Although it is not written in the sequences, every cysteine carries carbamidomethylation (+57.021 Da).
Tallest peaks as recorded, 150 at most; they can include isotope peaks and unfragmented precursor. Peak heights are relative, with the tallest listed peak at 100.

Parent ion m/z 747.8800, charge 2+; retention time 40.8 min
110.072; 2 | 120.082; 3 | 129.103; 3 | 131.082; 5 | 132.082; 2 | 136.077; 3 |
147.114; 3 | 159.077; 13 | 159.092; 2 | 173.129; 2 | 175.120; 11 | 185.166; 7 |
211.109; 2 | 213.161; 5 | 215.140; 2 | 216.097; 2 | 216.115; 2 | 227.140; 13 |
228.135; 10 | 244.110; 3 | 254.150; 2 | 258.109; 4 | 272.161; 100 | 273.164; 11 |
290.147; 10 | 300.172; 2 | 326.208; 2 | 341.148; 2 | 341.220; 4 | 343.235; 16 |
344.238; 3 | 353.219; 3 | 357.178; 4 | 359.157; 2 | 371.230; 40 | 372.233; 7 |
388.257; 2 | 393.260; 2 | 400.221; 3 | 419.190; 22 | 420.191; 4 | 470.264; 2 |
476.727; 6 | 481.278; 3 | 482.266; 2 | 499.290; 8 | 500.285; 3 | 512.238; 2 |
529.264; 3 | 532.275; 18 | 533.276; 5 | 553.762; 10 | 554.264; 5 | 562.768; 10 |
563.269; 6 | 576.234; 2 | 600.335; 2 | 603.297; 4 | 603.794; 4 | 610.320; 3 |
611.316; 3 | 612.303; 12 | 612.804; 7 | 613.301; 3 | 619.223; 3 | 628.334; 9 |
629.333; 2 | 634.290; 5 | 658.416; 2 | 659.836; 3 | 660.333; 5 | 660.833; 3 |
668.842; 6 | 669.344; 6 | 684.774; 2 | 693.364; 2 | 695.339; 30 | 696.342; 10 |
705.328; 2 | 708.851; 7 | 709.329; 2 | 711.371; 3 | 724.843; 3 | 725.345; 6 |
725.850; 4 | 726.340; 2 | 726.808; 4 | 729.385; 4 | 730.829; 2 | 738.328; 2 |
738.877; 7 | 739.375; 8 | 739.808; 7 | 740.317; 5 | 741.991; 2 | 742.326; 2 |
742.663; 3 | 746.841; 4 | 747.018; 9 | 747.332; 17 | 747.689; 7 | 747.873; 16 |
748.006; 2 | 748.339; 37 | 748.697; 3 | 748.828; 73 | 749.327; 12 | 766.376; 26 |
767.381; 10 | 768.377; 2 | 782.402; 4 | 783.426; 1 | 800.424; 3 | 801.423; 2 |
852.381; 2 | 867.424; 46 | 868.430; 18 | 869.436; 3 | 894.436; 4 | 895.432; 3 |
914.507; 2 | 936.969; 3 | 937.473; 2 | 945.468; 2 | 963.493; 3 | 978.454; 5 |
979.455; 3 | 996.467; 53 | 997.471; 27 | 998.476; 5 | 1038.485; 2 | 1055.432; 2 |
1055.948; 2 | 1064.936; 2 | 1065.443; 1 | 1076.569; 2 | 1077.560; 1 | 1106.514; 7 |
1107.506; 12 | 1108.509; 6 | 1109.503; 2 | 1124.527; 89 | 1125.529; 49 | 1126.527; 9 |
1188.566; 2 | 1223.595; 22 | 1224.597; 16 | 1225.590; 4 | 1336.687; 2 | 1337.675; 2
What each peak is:
| m/z | ion |
|---|---|
| 175.120 | y1 |
| 290.147 | y2 |
| 419.190 | y3 |
| 532.275 | y4 |
| 695.339 | y5 |
| 766.376 | y6 |
| 867.424 | y7 |
| 996.467 | y8 |
| 1124.527 | y9 |
| 562.768 | y9²⁺ |
| 1223.595 | y10 |
| 612.303 | y10²⁺ |
| 1336.687 | y11 |
| 668.842 | y11²⁺ |
| 159.077 | b2 |
| 272.161 | b3 |
| 371.230 | b4 |
| 499.290 | b5 |
| 628.334 | b6 |
| 729.385 | b7 |
| 800.424 | b8 |
| 1076.569 | b10 |
| 978.454 | y8-H2O |
| 1106.514 | y9-H2O |
| 1107.506 | y9-NH3 |
| 553.762 | y9-H2O²⁺ |
| 603.297 | y10-H2O²⁺ |
| 659.836 | y11-H2O²⁺ |
| 660.333 | y11-NH3²⁺ |
| 254.150 | b3-H2O |
| 353.219 | b4-H2O |
| 481.278 | b5-H2O |
| 482.266 | b5-NH3 |
| 610.320 | b6-H2O |
| 711.371 | b7-H2O |
| 782.402 | b8-H2O |
| 945.468 | b9-H2O |
| 131.082 | a2 |
| 343.235 | a4 |
| 600.335 | a6 |
| 738.877 | prec-H2O²⁺ |
| 185.166 | internal-LV-CO |
| 213.161 | internal-LV |
| 228.135 | internal-VQ |
| 258.109 | internal-QE |
| 341.148 | internal-QET-H2O |
| 341.220 | internal-LVQ |
| 357.178 | internal-VQE |
| 359.157 | internal-QET |
| 470.264 | internal-LVQE |
| 136.077 | immonium Y |
| 273.164 | b3 M+1 |
| 344.238 | a4 M+1 |
| 372.233 | b4 M+1 |
| 420.191 | y3 M+1 |
| 533.276 | y4 M+1 |
| 554.264 | y9-H2O²⁺ M+1 |
| 563.269 | y9²⁺ M+1 |
| 603.794 | y10-H2O²⁺ M+1 |
| 612.804 | y10²⁺ M+1 |
| 613.301 | y10²⁺ M+2 |
| 629.333 | b6 M+1 |
| 660.833 | y11-NH3²⁺ M+1 |
| 669.344 | y11²⁺ M+1 |
| 696.342 | y5 M+1 |
| 739.375 | prec-H2O²⁺ M+1 |
| 767.381 | y6 M+1 |
| 768.377 | y6 M+2 |
| 801.423 | b8 M+1 |
| 868.430 | y7 M+1 |
| 869.436 | y7 M+2 |
| 979.455 | y8-H2O M+1 |
| 997.471 | y8 M+1 |
| 998.476 | y8 M+2 |
| 1108.509 | y9-NH3 M+1 |
| 1109.503 | y9-NH3 M+2 |
| 1125.529 | y9 M+1 |
| 1126.527 | y9 M+2 |
| 1224.597 | y10 M+1 |
| 1225.590 | y10 M+2 |
Top hit: SALVQETAYIEDR
Reliability: 0.99
Lower-ranked matches: none in contention
PTMs: none
Chemical formula: C64H103N17O24
Precursor mass error: +6.2 ppm
Backbone bonds with an ion: 11 of 12
Protein: Lysyl oxidase homolog 3 (LOXL3, P58215)
Species: Homo sapiens
Observed mass: 1493.745 Da

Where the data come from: Taxonomy: Homo sapiens. Note that fragmentation was by HCD.